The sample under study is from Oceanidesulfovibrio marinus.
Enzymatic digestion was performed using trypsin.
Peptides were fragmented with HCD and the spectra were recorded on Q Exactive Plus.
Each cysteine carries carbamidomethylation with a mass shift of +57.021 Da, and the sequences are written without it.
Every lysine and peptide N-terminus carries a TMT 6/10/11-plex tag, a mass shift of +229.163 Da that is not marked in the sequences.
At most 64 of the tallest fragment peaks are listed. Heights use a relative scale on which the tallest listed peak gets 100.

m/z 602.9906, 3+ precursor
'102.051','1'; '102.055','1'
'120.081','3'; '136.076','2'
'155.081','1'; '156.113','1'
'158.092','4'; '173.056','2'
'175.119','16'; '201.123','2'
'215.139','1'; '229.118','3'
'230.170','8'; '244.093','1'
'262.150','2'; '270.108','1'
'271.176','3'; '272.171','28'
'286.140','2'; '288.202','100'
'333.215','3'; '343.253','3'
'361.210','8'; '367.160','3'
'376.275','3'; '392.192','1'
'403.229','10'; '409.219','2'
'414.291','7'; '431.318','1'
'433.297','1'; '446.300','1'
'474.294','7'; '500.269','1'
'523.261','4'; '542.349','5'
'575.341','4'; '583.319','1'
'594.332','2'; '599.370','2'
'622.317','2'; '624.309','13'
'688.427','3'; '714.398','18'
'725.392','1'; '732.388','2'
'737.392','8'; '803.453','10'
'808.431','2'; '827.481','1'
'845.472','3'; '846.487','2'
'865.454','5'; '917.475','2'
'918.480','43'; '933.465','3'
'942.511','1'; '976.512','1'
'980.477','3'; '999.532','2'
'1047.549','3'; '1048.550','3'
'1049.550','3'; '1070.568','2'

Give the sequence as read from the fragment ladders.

The precursor, m/z 602.9906 with charge state 3+, has neutral mass 1805.950 Da.

y ladder, read from the C-terminal end, beginning with water plus a proton (19.018):
y1 175.119: +156.101 = R
y2 262.150: +87.031 = S
y3 409.219: +147.069 = F
y4 523.261: +114.042 = N
y5 624.309: +101.048 = T
y6 737.392: +113.083 = L/I
y7 808.431: +71.039 = A
y8 865.454: +57.023 = G
y9 980.477: +115.023 = D
Taking the last y ion from MH+ leaves 826.48 = a gap (residues unknown)

b series read N-terminus first; origin at a proton (1.007):
b1 343.253: +342.246 = L/I with the terminal +229.16
b2 414.291: +71.038 = A
b3 542.349: +128.058 = Q
b4 599.370: +57.021 = G
b5 714.398: +115.028 = D
b6 827.481: +113.083 = L/I
b7 942.511: +115.030 = D
b8 999.532: +57.021 = G
b9 1070.568: +71.036 = A

Result: LAQGDLDGALTNFSR, 1805.947 Da (calculated). Telling L from I takes more than these masses.

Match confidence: high
Peak annotations: 714.398 b5; 175.119 y1; 624.309 y5; 737.392 y6; 230.170 whole tag; 414.291 b2; 865.454 y8; 542.349 b3; 523.261 y4; 158.092 y1-NH3; 343.253 b1; 120.081 imm F; 980.477 y9; 599.370 b4; 999.532 b8; 1070.568 b9; 409.219 y3; 286.140 internal GDL; 808.431 y7; 262.150 y2; 244.093 internal DGA; 942.511 b7; 827.481 b6; 392.192 y3-NH3
Apparently also in the isolation window: MITLDDLR (2+), giving 288.202 y2; 403.229 y3; 474.294 b2; 575.341 b3; 688.427 b4; 732.388 y6; 803.453 b5; 845.472 y7; 918.480 b6